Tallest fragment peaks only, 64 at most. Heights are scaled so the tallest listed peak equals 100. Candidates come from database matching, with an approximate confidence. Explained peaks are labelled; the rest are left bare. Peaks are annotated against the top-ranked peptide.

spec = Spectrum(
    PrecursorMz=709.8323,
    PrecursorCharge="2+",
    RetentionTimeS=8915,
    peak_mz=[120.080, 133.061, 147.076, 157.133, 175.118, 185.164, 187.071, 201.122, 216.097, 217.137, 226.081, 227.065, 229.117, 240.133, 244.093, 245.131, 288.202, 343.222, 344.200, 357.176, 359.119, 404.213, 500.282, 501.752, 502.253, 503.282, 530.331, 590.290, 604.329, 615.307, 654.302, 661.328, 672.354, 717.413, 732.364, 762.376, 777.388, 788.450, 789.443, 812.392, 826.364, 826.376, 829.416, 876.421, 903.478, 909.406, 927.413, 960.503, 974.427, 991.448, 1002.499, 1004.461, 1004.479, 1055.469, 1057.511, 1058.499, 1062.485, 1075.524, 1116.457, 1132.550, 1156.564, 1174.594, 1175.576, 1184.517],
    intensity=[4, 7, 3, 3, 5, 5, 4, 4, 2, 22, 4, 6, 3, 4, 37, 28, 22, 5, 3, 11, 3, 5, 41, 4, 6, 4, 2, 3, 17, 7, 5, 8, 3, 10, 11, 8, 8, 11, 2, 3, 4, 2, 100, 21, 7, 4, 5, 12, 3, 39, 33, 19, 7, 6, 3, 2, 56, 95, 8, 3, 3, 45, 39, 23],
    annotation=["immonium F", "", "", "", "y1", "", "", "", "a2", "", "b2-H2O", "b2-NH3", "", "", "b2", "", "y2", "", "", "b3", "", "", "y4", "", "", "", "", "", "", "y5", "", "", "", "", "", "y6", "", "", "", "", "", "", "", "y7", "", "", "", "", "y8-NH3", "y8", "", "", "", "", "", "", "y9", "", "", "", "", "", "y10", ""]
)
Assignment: DQLADNFDPDLR
Conf.: 0.99
Modifications: none
Formula: C60H91N17O23
Explained intensity: 35%
Source protein: Glucose-6-phosphate isomerase (pgi, A0A857A934)
Position in protein: 19-30
Measured neutral mass: 1417.650 Da
Specificity: one end was not made by the enzyme

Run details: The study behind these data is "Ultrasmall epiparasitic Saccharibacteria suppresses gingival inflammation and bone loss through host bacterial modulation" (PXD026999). The sample derives from Schaalia odontolytica. Experimental condition: material: cell wall; medium: brain heart infusion (BHI) broth; time: 24 h growth; extract: mutanolysin-released cell wall proteins. The digestion used trypsin. The experiment used Orbitrap Fusion as its mass spectrometer.